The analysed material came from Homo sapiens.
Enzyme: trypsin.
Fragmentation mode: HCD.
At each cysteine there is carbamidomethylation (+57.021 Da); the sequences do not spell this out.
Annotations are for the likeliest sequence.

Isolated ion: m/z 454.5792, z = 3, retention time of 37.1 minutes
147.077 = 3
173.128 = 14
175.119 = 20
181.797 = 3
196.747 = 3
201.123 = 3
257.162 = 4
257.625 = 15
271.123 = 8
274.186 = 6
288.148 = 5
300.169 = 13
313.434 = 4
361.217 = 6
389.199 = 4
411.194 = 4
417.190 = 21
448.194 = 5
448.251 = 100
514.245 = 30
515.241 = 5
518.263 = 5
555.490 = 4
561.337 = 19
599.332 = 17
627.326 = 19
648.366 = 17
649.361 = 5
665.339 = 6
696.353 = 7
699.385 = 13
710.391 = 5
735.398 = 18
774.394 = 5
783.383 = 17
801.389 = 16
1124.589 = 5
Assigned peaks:
175.119	y1 +R
274.186	y2 +V
361.217	y3 +S
448.251	y4 +S
561.337	y5 +I
648.366	y6 +S
735.398	y7 +S
288.148	b2 +MR
417.190	b3 +E
514.245	b4 +P
257.625	b4²⁺
627.326	b5 +L
801.389	b7 +SS
257.162	y2-NH3
271.123	b2-NH3
696.353	b6-H2O
783.383	b7-H2O
389.199	a3
599.332	a5
173.128	internal LS-CO
201.123	internal LS
Proposed peptide: MREPLSSISSVR (99%)
Theoretical neutral mass: 1360.7133 Da
Error: +1.8 ppm
Explained intensity: 81%
Taxon: Homo sapiens